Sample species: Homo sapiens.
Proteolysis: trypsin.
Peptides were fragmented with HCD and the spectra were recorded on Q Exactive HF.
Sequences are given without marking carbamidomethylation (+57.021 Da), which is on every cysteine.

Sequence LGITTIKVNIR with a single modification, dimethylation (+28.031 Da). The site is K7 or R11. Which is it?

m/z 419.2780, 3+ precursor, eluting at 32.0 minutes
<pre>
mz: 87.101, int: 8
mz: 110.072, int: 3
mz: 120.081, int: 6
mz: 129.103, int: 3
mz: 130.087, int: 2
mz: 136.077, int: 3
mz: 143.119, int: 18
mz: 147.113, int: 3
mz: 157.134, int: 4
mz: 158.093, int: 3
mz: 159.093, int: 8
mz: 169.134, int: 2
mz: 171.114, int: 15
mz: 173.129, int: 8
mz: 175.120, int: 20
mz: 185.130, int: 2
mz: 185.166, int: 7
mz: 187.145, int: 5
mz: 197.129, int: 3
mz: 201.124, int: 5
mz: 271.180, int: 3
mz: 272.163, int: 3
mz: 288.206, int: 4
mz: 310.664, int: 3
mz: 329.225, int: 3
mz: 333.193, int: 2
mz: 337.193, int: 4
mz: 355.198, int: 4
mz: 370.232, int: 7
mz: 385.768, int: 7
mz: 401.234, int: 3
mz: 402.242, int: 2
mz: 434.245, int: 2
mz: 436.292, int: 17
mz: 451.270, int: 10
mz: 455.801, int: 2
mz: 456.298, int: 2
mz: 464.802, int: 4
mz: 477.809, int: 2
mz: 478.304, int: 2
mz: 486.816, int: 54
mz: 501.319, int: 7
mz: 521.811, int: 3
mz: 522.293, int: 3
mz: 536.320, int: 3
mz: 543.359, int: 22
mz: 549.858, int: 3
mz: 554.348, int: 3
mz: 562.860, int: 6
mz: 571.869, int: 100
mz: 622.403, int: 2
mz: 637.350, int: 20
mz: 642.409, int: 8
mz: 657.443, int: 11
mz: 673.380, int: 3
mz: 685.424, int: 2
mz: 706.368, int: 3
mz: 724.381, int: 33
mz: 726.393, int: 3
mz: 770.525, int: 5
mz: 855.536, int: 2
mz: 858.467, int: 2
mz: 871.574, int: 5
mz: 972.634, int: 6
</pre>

The modification is assigned to K7: LGITTIK[+28.0313]VNIR. Take y1 at 175.120, y2 at 288.206 and y4 at 501.319: this evidence fits K7 and not R11.

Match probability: 90%
Peak identities:
143.119: a2
158.093: y1-NH3
171.114: b2
175.120: y1
271.180: y2-NH3
272.163: internal-GIT
288.206: y2
329.225: y5++
385.768: y6++
436.292: y7++
477.809: y8-H2O++
478.304: y8-NH3++
486.816: y8++
501.319: y4
543.359: y9++
562.860: y10-H2O++
571.869: y10++
657.443: y5
770.525: y6
871.574: y7
972.634: y8